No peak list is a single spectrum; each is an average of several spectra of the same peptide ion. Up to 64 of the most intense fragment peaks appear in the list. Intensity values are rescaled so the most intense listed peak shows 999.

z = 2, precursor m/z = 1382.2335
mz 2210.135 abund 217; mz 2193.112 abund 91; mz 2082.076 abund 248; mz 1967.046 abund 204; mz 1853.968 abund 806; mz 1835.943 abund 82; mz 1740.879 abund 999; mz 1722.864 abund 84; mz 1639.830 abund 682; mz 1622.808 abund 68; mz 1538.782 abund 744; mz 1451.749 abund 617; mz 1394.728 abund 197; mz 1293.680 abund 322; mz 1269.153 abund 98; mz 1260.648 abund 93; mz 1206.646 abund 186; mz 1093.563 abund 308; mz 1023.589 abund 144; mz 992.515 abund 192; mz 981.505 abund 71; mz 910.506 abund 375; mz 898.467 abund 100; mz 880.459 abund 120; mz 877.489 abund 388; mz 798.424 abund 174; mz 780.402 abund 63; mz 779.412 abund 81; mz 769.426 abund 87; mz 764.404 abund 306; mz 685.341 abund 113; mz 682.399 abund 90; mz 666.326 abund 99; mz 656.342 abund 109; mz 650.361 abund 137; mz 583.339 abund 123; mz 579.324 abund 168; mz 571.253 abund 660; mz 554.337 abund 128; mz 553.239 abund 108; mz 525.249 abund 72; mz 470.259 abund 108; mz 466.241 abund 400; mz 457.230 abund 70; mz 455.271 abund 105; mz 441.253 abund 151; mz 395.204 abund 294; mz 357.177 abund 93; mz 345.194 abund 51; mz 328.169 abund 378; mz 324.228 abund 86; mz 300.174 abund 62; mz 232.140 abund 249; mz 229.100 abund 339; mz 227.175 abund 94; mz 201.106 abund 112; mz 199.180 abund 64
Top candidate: ILPMVQDILTTSGTSLTDINALAYGR
Match confidence: 0.99
Lower-ranked matches: none found
PTMs: none
Chemical formula: C121H203N31O40S
Theoretical neutral mass: 2762.4524 Da
Bonds covered: 23 of 25
Protein: tRNA threonylcarbamoyladenosine biosynthesis protein TsaB (tsaB, P76256)
Location: 38-63
Order taken from the database: G25-R26
Peak labels: 199.180 is a2; 201.106 is internal-PM-CO; 227.175 is b2; 229.100 is internal-PM; 232.140 is y2; 324.228 is b3; 328.169 is internal-PMV; 357.177 is internal-QDI; 395.204 is y3; 441.253 is internal-LPMV; 455.271 is b4; 466.241 is y4; 470.259 is internal-QDIL; 554.337 is b5; 571.253 is internal-PMVQD; 579.324 is y5; 650.361 is y6; 682.399 is b6; 764.404 is y7; 779.412 is b7-H2O; 780.402 is b7-NH3; 877.489 is y8; 910.506 is b8; 992.515 is y9; 1023.589 is b9; 1093.563 is y10; 1206.646 is y11; 1269.153 is y24²⁺; 1293.680 is y12; 1394.728 is y13; 1451.749 is y14; 1538.782 is y15; 1622.808 is y16-NH3; 1639.830 is y16; 1722.864 is y17-H2O; 1740.879 is y17; 1835.943 is y18-H2O; 1853.968 is y18; 1967.046 is y19; 2082.076 is y20; 2193.112 is y21-NH3; 2210.135 is y21

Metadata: Organism of origin: Escherichia coli. Fragmentation = HCD.